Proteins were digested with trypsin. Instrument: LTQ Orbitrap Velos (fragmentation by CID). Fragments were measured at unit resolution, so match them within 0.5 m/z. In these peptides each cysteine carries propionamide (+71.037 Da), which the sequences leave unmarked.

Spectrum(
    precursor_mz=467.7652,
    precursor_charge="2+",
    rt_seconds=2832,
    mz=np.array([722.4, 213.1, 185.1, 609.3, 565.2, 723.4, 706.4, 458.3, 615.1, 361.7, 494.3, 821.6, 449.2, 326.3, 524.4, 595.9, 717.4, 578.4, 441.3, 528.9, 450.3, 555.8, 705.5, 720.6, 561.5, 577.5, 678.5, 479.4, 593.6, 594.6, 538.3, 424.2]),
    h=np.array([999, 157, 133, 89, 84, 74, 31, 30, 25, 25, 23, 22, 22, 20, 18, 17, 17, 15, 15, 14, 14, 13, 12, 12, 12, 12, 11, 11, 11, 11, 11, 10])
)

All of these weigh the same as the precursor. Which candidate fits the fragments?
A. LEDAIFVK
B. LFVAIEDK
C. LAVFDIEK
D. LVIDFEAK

Option D.

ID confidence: 0.99
Fragment matches: [(185.1, "a2"), (213.1, "b2"), (361.7, "y6++"), (441.3, "b4"), (494.3, "y4"), (609.3, "y5"), (717.4, "b6"), (722.4, "y6"), (723.4, "y6 M+1"), (821.6, "y7")]